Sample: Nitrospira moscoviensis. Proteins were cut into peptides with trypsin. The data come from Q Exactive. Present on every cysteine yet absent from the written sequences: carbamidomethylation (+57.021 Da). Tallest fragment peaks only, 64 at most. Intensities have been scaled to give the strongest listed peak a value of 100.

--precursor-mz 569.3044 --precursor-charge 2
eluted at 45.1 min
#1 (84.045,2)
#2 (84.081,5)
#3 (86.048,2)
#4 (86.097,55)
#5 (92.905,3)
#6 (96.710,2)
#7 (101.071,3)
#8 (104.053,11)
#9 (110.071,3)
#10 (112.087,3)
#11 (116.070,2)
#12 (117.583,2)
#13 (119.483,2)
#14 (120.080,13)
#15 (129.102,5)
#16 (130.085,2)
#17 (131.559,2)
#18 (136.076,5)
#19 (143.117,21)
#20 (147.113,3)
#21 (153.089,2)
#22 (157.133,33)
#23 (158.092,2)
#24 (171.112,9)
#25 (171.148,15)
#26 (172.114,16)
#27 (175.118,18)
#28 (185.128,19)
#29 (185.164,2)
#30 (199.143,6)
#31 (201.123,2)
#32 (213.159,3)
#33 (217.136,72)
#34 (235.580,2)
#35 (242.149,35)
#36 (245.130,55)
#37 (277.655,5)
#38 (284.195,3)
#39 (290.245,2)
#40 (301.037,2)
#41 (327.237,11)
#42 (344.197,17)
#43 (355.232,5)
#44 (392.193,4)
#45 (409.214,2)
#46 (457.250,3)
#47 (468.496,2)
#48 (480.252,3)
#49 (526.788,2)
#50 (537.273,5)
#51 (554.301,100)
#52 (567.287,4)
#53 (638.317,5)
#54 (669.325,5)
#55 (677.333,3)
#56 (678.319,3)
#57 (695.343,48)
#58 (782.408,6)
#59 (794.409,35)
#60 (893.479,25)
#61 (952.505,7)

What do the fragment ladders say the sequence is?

The precursor appears at m/z 569.3044 with charge 2+; its neutral mass is 1136.594 Da.

y ladder (C-terminus first), start = water + proton (19.018):
y1 175.118: +156.100 = R
y3 409.214: +234.096 = a gap that may be A + Y, or F + S, or H + P (this step gives no order)
y4 480.252: +71.038 = A
y5 567.287: +87.035 = S
y6 638.317: +71.030 = A
y7 695.343: +57.026 = G
y8 794.409: +99.066 = V
y9 893.479: +99.070 = V
Subtract the last y ion from the whole peptide (MH+): 244.12 = a gap that may be F + P, or L/I + M (this step gives no order)

b series, reading in from the N-terminus, initial value a proton (1.007):
b2 245.130: +244.123 = a gap that may be F + P, or L/I + M (this step gives no order)
b3 344.197: +99.067 = V

So far the sequence reads {244.123}VVGASA{234.096}R, with masses in place of the unread parts.

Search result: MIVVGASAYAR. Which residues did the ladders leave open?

- MI: calculated 244.125, observed 244.123
- YA: calculated 234.100, observed 234.096
Peptide mass: 1136.601 Da (calculated).

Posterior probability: 0.99
Ions assigned:
imm. L/I 86.097
imm. M 104.053
imm. R-NH3 112.087
imm. Y 136.076
y1-NH3 158.092
int(VV-CO) 171.148
y1 175.118
int(IV-CO) 185.164
int(VV) 199.143
int(IV) 213.159
a2 217.136
b2 245.130
b3 344.197
y3-NH3 392.193
y3 409.214
y4 480.252
y5 567.287
y6 638.317
y7-H2O 677.333
y7-NH3 678.319
y7 695.343
y8 794.409
y9 893.479
Probably mixed in: ALGIIDPGPQR, 2+, precursor 568.82. Ions: b2 185.128, b3 242.149, b4 355.232, y4 457.250, y5 554.301, y6 669.325, y7 782.408